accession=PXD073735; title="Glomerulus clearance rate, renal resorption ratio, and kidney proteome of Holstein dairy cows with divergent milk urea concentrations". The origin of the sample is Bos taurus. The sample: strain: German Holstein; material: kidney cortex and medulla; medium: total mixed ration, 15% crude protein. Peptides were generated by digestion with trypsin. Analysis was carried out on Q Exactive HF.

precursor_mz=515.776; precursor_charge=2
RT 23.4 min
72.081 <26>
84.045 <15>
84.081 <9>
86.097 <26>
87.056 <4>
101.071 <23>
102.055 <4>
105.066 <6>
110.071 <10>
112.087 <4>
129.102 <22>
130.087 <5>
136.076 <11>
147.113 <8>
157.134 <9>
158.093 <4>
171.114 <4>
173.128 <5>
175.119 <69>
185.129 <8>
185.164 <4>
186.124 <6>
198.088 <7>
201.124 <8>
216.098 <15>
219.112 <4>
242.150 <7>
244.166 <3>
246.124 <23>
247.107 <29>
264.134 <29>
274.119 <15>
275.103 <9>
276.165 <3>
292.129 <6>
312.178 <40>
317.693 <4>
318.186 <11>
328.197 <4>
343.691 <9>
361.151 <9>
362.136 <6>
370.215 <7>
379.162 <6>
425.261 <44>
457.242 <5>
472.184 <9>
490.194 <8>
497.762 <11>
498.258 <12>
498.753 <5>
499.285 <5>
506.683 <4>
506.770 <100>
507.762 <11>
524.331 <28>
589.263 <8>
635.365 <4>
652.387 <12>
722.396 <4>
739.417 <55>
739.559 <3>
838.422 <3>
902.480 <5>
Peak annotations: y1 +R at 175.12 | y2 +H at 312.18 | y3 +I at 425.26 | y4 +V at 524.33 | y5 +Q at 652.39 | y6 +S at 739.42 | y6(2+) at 370.22 | y7 +Y at 902.48 | b2 +QY at 292.13 | b3 +S at 379.16 | y1-NH3 at 158.09 | y5-NH3 at 635.37 | y5-NH3(2+) at 318.19 | y6-NH3 at 722.40 | b2-H2O at 274.12 | b2-NH3 at 275.10 | b3-H2O at 361.15 | b3-NH3 at 362.14 | b4-NH3 at 490.19 | b5-NH3 at 589.26 | b7-H2O at 838.42 | a1 at 101.07 | a2 at 264.13 | prec-H2O(2+) at 506.77 | int. SQ-H2O at 198.09 | int. SQ at 216.10 | V immonium at 72.08 | Q-NH3 immonium at 84.05 | L/I immonium at 86.10 | H immonium at 110.07 | R-NH3 immonium at 112.09 | Y immonium at 136.08
Top candidate: QYSQVIHR (0.99)
Formula: C45H71N15O13; Theoretical neutral mass: 1029.5356 Da; Explained intensity: 71%; Bonds covered: 7 of 7; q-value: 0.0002; Species: Bos taurus; Observed mass: 1029.537 Da; Cleavage: one end was not made by the enzyme; Order not shown by the fragments: none